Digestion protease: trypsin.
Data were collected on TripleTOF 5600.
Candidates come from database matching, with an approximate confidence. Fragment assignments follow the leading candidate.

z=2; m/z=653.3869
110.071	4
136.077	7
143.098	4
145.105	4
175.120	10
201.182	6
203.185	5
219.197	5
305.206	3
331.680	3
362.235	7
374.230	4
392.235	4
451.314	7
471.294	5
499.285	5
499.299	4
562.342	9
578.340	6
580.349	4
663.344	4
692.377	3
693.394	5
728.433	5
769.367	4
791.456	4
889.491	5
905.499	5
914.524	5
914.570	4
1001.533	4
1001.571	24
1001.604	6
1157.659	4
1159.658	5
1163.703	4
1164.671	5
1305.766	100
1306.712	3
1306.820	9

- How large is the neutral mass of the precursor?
  It is 1304.759 Da, since (m/z − 1.00728) × 2 gives that value.

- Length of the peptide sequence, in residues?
  Residue count: 9.

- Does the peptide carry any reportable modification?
  Yes, it bears an iTRAQ 8-plex tag on the N-terminus.

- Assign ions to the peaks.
  175.120 (y(1)); 728.433 (y(6)); 914.524 (y(8)); 392.235 (b(1)); 578.340 (b(3)); 692.377 (b(4)); 791.456 (b(5)); 905.499 (b(6)); 1001.571 (b(7)-17); 1305.766 (parent)

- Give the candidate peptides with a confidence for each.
  (+304.21)-SSVNVNLIR [near certain]

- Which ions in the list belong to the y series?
  y1, y6 and y8.

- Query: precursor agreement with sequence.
  The expected m/z is 653.3932, making the error -9.7 ppm.

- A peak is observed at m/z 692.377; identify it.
  The ion at m/z 692.377 is b(4), corresponding to the first 4 residues (SSVN), charge 1+.

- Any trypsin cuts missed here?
  The peptide contains none.